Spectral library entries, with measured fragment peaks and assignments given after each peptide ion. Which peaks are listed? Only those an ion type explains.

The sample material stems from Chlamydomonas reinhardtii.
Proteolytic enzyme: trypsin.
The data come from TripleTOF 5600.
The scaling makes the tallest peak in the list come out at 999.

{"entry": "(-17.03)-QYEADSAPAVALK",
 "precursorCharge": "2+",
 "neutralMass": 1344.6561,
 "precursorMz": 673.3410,
 "peaks": [[247.106, 999, "a2"], [260.195, 149, "y2"], [268.167, 198, "int PAV"], [275.103, 500, "b2"], [331.231, 351, "y3"], [376.149, 99, "a3"], [404.143, 599, "b3"], [475.186, 149, "b4"], [590.214, 301, "b5"], [598.394, 503, "y6"], [659.237, 99, "b6-H2O"], [669.435, 400, "y7"], [756.459, 549, "y8"], [853.493, 99, "y9-H2O"], [871.487, 301, "y9"], [942.532, 149, "y10"]]}
Confidence: confident, 99%